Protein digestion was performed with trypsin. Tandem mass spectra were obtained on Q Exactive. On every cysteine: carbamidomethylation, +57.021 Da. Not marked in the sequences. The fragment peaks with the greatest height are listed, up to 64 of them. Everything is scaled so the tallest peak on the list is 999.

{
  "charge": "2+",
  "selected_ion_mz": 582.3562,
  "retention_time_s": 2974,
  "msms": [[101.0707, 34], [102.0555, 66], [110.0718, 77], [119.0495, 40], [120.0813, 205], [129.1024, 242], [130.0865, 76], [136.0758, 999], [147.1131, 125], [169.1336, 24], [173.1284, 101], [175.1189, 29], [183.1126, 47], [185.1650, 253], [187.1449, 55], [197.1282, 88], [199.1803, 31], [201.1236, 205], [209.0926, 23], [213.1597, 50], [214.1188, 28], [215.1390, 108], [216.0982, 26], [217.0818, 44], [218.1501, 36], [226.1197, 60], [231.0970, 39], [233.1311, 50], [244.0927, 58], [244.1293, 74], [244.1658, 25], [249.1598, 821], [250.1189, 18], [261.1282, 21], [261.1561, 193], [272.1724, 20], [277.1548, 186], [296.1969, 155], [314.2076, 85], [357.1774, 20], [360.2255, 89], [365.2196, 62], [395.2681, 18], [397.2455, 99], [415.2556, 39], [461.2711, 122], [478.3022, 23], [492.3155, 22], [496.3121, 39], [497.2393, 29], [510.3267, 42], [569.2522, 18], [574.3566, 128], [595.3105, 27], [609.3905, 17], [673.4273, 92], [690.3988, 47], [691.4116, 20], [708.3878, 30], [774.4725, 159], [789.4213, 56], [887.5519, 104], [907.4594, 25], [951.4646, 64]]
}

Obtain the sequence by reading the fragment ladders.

The precursor ion at m/z 582.3562 carries charge 2+, so its neutral mass is 1162.698 Da.

The y-ion series, read from the C-terminus, with a start of 19.018 (water plus a proton):
y1 147.1131: +128.0953 = K
y2 261.1561: +114.0430 = N
y3 360.2255: +99.0694 = V
y4 461.2711: +101.0456 = T
y5 574.3566: +113.0855 = L/I
y6 673.4273: +99.0707 = V
y7 774.4725: +101.0452 = T
y8 887.5519: +113.0794 = L/I
Intact peptide (MH+) less the final y ion: 276.15 = maybe L/I + Y; order not shown

Reading, N- to C-terminus: [gap 276.15]LTVLTVNK (unresolved stretches are given as masses). Each L may be isoleucine.

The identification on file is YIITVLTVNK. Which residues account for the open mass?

YI accounts for the 276.15 gap (calc. 276.147).
The whole peptide comes to 1162.696 Da, against 1162.698 measured.

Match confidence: confident, 99%
Peak labels:
  129.1024 y1-H2O
  130.0865 y1-NH3
  136.0758 immonium Y
  147.1131 y1
  173.1284 TV-CO internal
  183.1126 TV-H2O internal
  185.1650 VL-CO internal
  187.1449 IT-CO internal
  197.1282 IT-H2O internal
  201.1236 TV internal
  213.1597 VL internal
  214.1188 VN internal
  215.1390 IT internal
  244.1293 y2-NH3
  249.1598 a2
  261.1561 y2
  277.1548 b2
  296.1969 ITV-H2O internal
  314.2076 ITV internal
  360.2255 y3
  415.2556 TVLT internal
  461.2711 y4
  492.3155 y9-NH3(2+)
  574.3566 y5
  673.4273 y6
  774.4725 y7
  887.5519 y8